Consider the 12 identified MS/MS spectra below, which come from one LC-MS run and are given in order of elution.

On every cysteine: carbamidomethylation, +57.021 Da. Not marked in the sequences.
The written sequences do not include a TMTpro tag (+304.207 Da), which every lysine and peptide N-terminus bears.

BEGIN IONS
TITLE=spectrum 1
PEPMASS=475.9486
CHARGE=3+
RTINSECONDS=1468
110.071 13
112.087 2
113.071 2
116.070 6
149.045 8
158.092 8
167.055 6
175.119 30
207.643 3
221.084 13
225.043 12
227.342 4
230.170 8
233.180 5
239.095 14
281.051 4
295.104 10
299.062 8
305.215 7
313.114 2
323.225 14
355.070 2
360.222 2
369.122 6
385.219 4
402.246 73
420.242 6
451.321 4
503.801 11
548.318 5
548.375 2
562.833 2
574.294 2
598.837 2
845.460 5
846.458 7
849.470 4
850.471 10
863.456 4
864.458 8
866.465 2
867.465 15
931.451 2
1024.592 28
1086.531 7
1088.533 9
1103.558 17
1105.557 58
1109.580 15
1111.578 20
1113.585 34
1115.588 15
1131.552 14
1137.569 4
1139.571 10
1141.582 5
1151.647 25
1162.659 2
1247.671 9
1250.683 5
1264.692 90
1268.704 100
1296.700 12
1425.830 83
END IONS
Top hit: DKGDAGVR (98%)
Precursor error: +0.5 ppm
Neutral mass: 1424.824 Da
Fragment ions:
- prec, 1425.830
- y4, 402.246
- y1, 175.119
- b4, 1024.592
- y7++, 503.801
- y1-NH3, 158.092
- cleaved tag, 305.215
- b1, 420.242
- b5++, 548.318
- y4-NH3, 385.219
- R-NH3 immonium, 112.087
- y6, 574.294

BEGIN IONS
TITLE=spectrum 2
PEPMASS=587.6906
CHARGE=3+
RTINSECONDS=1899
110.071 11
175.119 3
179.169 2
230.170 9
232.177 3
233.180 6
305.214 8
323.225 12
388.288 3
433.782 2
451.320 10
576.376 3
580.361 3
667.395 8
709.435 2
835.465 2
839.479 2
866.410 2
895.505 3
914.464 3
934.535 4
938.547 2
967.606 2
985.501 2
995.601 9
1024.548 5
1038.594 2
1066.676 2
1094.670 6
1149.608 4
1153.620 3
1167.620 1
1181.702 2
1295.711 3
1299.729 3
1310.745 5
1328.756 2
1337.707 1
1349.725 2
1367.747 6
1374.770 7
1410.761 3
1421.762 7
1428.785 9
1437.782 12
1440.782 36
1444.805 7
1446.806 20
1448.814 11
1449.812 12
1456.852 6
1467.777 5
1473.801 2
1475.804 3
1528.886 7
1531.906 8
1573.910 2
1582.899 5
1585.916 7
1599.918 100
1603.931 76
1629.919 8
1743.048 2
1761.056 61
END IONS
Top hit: KEEVSEK (90%)
Precursor error: -0.1 ppm
Neutral mass: 1760.050 Da
Fragment ions:
- prec, 1761.056
- y1, 451.320
- b3, 995.601
- y3, 667.395
- cleaved tag, 305.214
- b4, 1094.670
- y6, 1024.548
- b6, 1310.745
- y5, 895.505
- y2, 580.361
- b5, 1181.702
- a4, 1066.676
- a3, 967.606
- b2++, 433.782

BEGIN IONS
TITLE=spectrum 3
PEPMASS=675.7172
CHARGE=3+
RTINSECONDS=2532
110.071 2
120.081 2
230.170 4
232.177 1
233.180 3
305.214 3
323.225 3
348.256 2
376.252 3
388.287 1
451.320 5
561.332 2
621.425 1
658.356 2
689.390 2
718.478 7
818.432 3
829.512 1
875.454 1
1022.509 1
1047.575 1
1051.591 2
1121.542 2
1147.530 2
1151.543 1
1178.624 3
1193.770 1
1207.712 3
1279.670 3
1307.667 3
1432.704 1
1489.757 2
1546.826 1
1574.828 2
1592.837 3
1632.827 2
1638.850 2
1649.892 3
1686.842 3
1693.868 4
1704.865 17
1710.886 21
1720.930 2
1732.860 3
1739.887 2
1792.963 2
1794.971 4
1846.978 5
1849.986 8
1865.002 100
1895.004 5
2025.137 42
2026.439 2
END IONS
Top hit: AGQQEGFREPGLK (90%)
Precursor error: -0.1 ppm
Neutral mass: 2024.130 Da
Fragment ions:
- prec, 2025.137
- y4, 718.478
- y1, 451.320
- cleaved tag, 305.214
- b9, 1307.667
- y8, 1207.712
- a9, 1279.670
- b5, 818.432
- b1, 376.252
- b8, 1178.624
- y12, 1649.892
- b3, 561.332
- b12, 1574.828
- b4, 689.390
- F immonium, 120.081
- a1, 348.256
- b6, 875.454
- a12, 1546.826
- y3, 621.425
- y5-H2O, 829.512

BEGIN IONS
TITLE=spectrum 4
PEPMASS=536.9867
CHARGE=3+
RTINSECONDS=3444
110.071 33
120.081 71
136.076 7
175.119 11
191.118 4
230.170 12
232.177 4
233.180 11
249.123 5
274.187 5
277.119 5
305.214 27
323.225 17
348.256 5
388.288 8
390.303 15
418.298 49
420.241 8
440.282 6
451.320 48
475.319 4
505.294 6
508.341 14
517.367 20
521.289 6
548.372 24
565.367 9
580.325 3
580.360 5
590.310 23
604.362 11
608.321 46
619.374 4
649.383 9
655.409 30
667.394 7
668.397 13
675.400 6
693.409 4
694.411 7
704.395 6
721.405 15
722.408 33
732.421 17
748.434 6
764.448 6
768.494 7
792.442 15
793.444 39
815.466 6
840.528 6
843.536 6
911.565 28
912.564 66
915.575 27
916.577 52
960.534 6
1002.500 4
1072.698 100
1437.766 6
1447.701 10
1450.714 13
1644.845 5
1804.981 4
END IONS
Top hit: GLEAGLDTPK (85%); or something else (15%)
Precursor error: +0.2 ppm
Neutral mass: 1607.938 Da
Fragment ions:
- y1, 451.320
- cleaved tag, 305.214
- y2, 548.372
- b5, 732.421
- b3, 604.362
- b4, 675.400
- b7, 960.534
- y4, 764.448
- b2, 475.319
Likely interfering peptide: DTSLAFESK/3 at m/z 535.97, with b2 521.289, b3 608.321, y3 667.394, b4 721.405, b5 792.442

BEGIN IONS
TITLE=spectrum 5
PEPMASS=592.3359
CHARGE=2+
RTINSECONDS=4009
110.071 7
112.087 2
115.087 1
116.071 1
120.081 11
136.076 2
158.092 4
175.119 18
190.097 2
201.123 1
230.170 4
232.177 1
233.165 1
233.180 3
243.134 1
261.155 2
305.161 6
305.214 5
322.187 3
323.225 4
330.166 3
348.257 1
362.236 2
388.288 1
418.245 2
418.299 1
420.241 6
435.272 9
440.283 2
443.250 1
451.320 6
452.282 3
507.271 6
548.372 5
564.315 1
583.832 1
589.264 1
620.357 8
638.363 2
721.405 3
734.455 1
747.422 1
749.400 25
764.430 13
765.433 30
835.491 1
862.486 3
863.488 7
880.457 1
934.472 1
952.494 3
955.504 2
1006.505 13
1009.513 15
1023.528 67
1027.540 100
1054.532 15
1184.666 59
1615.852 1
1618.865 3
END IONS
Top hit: DSLELFR (99%)
Precursor error: +0.3 ppm
Neutral mass: 1182.657 Da
Fragment ions:
- b4, 749.400
- y1, 175.119
- y6, 764.430
- F immonium, 120.081
- y3, 435.272
- b3, 620.357
- y2-NH3, 305.161
- b1, 420.241
- b2, 507.271
- cleaved tag, 305.214
- y1-NH3, 158.092
- b5, 862.486
- a4, 721.405
- int SLE, 330.166
- y2, 322.187
- y3-NH3, 418.245
- R-NH3 immonium, 112.087
- y4, 564.315
- int SLEL, 443.250

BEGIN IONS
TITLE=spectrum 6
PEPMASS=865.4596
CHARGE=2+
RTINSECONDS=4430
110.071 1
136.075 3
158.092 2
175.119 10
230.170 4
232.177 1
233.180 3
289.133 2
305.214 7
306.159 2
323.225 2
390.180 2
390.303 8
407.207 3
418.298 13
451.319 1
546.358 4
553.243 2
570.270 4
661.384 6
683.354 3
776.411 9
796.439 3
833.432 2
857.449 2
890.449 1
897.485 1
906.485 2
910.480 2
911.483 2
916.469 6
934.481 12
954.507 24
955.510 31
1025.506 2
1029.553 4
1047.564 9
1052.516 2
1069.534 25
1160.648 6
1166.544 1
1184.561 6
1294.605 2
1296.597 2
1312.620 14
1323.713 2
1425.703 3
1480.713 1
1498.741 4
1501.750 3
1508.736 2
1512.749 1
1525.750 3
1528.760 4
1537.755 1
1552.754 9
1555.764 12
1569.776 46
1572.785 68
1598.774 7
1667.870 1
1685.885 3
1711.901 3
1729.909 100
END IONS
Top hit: IQDDGTLLYTMR (99%)
Precursor error: +0.3 ppm
Neutral mass: 1728.905 Da
Fragment ions:
- prec, 1729.909
- y9, 1069.534
- y8, 954.507
- y11, 1312.620
- b1, 418.298
- b6, 934.481
- y1, 175.119
- b7, 1047.564
- b4, 776.411
- a1, 390.303
- cleaved tag, 305.214
- y10, 1184.561
- b8, 1160.648
- b6-H2O, 916.469
- b3, 661.384
- b2, 546.358
- b7-H2O, 1029.553
- y4, 570.270
- y5, 683.354
- Y immonium, 136.075
- y3, 407.207
- y6, 796.439
- y9-NH3, 1052.516
- y11-H2O, 1294.605
- y2-NH3, 289.133
- y4-NH3, 553.243
- y2, 306.159
- y3-NH3, 390.180
- b5, 833.432
- b9, 1323.713
- y1-NH3, 158.092
- a6, 906.485
- y7, 897.485
- y10-H2O, 1166.544

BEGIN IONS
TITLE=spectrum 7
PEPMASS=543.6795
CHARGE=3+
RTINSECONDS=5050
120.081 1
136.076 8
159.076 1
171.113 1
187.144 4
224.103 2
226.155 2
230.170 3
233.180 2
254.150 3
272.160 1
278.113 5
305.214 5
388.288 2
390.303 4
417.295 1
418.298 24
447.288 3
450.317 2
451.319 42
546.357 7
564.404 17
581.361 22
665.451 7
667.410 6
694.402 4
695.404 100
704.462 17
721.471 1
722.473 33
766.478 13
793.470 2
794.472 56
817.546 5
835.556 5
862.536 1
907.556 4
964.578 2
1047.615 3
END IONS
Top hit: IYNVIGTLK (99%)
Precursor error: +0.5 ppm
Neutral mass: 1628.017 Da
Fragment ions:
- b3, 695.404
- b4, 794.472
- y1, 451.319
- y4, 722.473
- b1, 418.298
- b2, 581.361
- y4-H2O, 704.462
- y2, 564.404
- a4, 766.478
- Y immonium, 136.076
- y3, 665.451
- a3, 667.410
- y5-H2O, 817.546
- y5, 835.556
- cleaved tag, 305.214
- int YN, 278.113
- a1, 390.303
- b5, 907.556
- int IGT-H2O, 254.150
- b7-H2O, 1047.615
- b6, 964.578
- int GT, 159.076
- int IG, 171.113
- int IGT, 272.160

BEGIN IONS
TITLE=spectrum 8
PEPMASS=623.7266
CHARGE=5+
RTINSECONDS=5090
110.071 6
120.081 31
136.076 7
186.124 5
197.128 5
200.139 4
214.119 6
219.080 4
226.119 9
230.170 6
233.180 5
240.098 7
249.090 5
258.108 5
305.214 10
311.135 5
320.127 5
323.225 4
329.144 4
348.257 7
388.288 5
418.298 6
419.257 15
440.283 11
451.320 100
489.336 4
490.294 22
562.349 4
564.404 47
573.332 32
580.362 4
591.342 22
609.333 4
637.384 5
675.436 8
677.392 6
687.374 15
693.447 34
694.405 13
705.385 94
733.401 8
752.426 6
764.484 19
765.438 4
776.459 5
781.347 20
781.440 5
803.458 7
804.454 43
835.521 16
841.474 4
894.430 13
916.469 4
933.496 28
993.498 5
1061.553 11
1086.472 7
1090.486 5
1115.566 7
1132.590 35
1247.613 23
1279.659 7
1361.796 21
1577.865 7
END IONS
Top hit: GSDCGIVNVNIPTSGAEIGGAFGGEK (90%)
Precursor error: +0.6 ppm
Neutral mass: 3113.597 Da
Fragment ions:
- y1, 451.320
- F immonium, 120.081
- b5, 781.347
- y4, 694.405
- b6, 894.430
- y19++, 1061.553
- cleaved tag, 305.214
- int GAE-H2O, 240.098
- y3, 637.384
- b7, 993.498
- int GAE, 258.108
- y5, 841.474
- y2, 580.362
- y2-H2O, 562.349

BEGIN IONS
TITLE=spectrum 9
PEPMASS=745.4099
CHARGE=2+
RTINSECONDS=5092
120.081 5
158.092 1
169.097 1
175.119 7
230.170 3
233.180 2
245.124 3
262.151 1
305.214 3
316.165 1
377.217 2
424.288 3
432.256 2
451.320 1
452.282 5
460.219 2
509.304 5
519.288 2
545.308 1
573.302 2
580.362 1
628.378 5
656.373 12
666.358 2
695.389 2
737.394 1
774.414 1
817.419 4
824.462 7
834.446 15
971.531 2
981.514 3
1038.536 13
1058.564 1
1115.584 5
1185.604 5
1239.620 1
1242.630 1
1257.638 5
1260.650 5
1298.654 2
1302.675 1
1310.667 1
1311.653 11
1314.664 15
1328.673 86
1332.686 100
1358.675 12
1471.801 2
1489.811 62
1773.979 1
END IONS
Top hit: FGFPAFSGISR (99%)
Precursor error: +0.2 ppm
Neutral mass: 1488.805 Da
Fragment ions:
- prec, 1489.811
- y8, 834.446
- y10, 1038.536
- b3, 656.373
- y1, 175.119
- b5, 824.462
- a3, 628.378
- b1, 452.282
- b2, 509.304
- F immonium, 120.081
- b8, 1115.584
- y8-NH3, 817.419
- a1, 424.288
- cleaved tag, 305.214
- y9, 981.514
- y2-NH3, 245.124
- y5, 519.288
- int PAFSGI, 573.302
- int PAFSG, 460.219
- b6, 971.531
- y4, 432.256
- y6, 666.358
- y1-NH3, 158.092
- y7, 737.394
- int FPA, 316.165
- y2, 262.151
- b7, 1058.564

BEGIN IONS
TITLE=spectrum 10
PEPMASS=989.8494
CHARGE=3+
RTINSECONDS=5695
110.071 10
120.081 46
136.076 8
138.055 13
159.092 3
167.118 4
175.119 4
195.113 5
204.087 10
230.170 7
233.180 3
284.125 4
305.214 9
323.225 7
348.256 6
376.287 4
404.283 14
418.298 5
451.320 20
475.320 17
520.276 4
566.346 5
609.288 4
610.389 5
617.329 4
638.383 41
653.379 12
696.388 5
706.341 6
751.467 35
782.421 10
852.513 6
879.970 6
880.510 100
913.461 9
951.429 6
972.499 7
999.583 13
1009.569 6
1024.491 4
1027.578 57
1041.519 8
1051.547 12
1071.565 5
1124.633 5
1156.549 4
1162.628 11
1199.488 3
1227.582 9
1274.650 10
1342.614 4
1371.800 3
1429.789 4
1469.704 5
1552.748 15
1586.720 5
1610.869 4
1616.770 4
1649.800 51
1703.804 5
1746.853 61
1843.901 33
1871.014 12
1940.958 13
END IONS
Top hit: VAYIEFPPPPPLDADQMESDK (99%)
Precursor error: +1.0 ppm
Neutral mass: 2966.526 Da
Fragment ions:
- b5, 880.510
- y13, 1746.853
- b6, 1027.578
- y12, 1649.800
- F immonium, 120.081
- b3, 638.383
- b4, 751.467
- y14, 1843.901
- y1, 451.320
- b2, 475.320
- y11, 1552.748
- b1, 404.283
- a6, 999.583
- y15, 1940.958
- y3, 653.379
- y4, 782.421
- y5, 913.461
- y8, 1227.582
- cleaved tag, 305.214
- Y immonium, 136.076
- y6, 1041.519
- b6-H2O, 1009.569
- a5, 852.513
- a3, 610.389
- y2, 566.346
- int PP, 195.113
- b7, 1124.633
- y7, 1156.549
- a1, 376.287
- y9, 1342.614
- int PPPLD, 520.276
- y6-NH3, 1024.491
- int PPLDAD, 609.288
- int PPPPLD, 617.329
- int PP-CO, 167.118

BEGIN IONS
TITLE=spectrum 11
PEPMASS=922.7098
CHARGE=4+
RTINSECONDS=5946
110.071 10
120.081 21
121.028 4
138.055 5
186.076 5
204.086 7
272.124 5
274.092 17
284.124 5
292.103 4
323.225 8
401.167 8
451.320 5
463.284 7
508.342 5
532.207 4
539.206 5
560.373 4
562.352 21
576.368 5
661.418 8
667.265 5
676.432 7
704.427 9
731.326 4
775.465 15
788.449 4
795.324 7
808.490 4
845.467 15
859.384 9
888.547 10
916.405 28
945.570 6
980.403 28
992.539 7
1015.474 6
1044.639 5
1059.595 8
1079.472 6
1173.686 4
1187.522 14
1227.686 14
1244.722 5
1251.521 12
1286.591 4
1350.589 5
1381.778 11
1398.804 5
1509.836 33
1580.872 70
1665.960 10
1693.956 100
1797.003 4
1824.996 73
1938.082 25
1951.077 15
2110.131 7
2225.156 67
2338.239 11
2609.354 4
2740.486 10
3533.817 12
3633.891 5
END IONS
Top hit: SALQAIGVEAHQAIMIGDDIVGDVGGAQQCGM[Oxidation]R (99%)
Precursor error: -1.0 ppm
Neutral mass: 3686.810 Da
Fragment ions:
- b14, 1693.956
- b15, 1824.996
- b13, 1580.872
- b19, 2225.156
- b12, 1509.836
- y9, 980.403
- y9-CH4SO, 916.405
- b16, 1938.082
- b5, 775.465
- b10-NH3, 1227.686
- y12-CH4SO, 1187.522
- y12, 1251.521
- b20, 2338.239
- b11, 1381.778
- b6, 888.547
- H immonium, 110.071
- a14, 1665.960
- b4, 704.427
- y8-CH4SO, 859.384
- int IGDD, 401.167
- b2, 463.284
- b18, 2110.131
- y6, 795.324
- a4, 676.432
- y10-CH4SO, 1015.474
- b7, 945.570
- y10, 1079.472
- y5, 667.265
- b10, 1244.722
- b3, 576.368
- b8, 1044.639
- y4, 539.206
- int VGD, 272.124
- y13, 1350.589
- y6-CH4SO, 731.326
- a15, 1797.003
- b9, 1173.686
- y13-CH4SO, 1286.591
- b23, 2609.354

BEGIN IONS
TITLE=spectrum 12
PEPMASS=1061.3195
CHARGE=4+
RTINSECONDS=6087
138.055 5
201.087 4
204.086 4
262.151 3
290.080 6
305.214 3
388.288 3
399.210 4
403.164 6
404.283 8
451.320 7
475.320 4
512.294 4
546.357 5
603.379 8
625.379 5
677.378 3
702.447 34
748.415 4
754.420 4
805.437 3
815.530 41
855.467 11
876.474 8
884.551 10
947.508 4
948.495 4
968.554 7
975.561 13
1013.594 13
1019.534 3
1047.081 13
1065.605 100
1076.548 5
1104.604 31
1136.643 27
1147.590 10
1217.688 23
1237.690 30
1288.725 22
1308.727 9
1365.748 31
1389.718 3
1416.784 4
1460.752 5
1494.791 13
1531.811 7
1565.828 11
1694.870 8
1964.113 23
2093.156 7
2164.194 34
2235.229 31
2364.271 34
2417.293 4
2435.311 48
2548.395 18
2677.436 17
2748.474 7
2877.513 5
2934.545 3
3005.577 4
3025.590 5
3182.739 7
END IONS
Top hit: VAAGVLCELAQDKEAAEAIEAEGATAPLTELLHSR (99%)
Precursor error: -0.2 ppm
Neutral mass: 4241.249 Da
Fragment ions:
- y9, 1065.605
- b18, 2435.311
- b6, 815.530
- b5, 702.447
- b17, 2364.271
- b15, 2164.194
- b16, 2235.229
- b8, 1104.604
- y13, 1365.748
- y11, 1237.690
- y10, 1136.643
- b13, 1964.113
- b9, 1217.688
- b10, 1288.725
- b19, 2548.395
- b20, 2677.436
- y14, 1494.791
- b7, 975.561
- b14++, 1047.081
- y7, 855.467
- y15, 1565.828
- y12, 1308.727
- y16, 1694.870
- b4, 603.379
- b1, 404.283
- b12, 1531.811
- y8, 968.554
- b14, 2093.156
- b21, 2748.474
- int LCE, 403.164
- int CE, 290.080
- b22, 2877.513
- y5, 625.379
- y26, 3025.590
- b3, 546.357
- b24, 3005.577
- y3, 399.210
- b2, 475.320
- y6, 754.420
- int EA, 201.087
- y4, 512.294
- b18-H2O, 2417.293
- b11, 1416.784
- int DKEA, 748.415
- cleaved tag, 305.214
- y2, 262.151
- b23, 2934.545
- int QDKE, 805.437
- int DKE, 677.378

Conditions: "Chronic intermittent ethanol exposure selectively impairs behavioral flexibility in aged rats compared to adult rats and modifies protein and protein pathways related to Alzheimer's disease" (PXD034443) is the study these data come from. The origin of the sample is Rattus norvegicus. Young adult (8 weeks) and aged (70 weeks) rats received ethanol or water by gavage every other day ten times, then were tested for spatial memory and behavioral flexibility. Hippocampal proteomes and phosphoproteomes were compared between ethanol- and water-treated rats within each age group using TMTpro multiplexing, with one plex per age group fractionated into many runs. Conditions of this sample: material: hippocampus; time: aged (70 weeks old at start); tmt mix: ethanol gavage and water gavage rats; fraction: 24. Proteolytic enzyme: trypsin. For these measurements the instrument was Q Exactive HF.